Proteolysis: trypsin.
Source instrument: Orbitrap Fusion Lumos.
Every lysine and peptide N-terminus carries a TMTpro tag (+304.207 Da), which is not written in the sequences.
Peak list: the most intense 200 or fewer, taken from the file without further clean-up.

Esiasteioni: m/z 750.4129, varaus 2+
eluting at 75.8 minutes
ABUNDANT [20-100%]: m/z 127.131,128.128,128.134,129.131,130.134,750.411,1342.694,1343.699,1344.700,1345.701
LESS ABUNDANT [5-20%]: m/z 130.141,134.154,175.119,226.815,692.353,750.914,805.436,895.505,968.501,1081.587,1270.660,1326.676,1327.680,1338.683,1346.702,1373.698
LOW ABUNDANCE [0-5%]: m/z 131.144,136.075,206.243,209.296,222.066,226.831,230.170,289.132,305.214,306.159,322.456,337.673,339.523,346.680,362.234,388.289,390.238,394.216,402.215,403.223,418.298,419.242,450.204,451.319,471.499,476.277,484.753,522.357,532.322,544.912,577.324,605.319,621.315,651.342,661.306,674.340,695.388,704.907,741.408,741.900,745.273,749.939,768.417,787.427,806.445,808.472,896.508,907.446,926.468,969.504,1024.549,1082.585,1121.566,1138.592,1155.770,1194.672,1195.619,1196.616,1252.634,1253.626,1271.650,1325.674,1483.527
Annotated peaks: {"175.119": "y(1) +R", "306.159": "y(2) +M", "419.242": "y(3) +L", "532.322": "y(4) +L", "695.388": "y(5) +Y", "808.472": "y(6) +I", "895.505": "y(7) +S", "1024.549": "y(8) +E", "1138.592": "y(9) +N", "362.234": "b(1) +G", "476.277": "b(2) +N", "605.319": "b(3) +E", "692.353": "b(4) +S", "805.436": "b(5) +I", "968.501": "b(6) +Y", "1081.587": "b(7) +L", "1194.672": "b(8) +L", "289.132": "y(2)-17", "402.215": "y(3)-17", "1121.566": "y(9)-17", "674.340": "b(4)-18", "787.427": "b(5)-18", "577.324": "a(3)", "741.408": "prec-18^2+", "741.900": "prec-17^2+", "750.411": "prec^2+", "390.238": "internal IYL", "136.075": "imm. Y", "305.214": "whole tag", "127.131": "reporter ion", "128.128": "reporter ion", "128.134": "reporter ion", "129.131": "reporter ion", "130.134": "reporter ion", "130.141": "reporter ion", "131.144": "reporter ion", "134.154": "reporter ion", "750.914": "prec^2+ iso1", "806.445": "b(5) iso1", "896.508": "y(7) iso1", "969.504": "b(6) iso1", "1082.585": "b(7) iso1"}
Candidate: GNESIYLLMR
Reliability: secure, 99%
Calculated mass: 1498.8138 Da | Bonds covered: 9 of 9 | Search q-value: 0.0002 | Precursor neutral mass: 1498.811 Da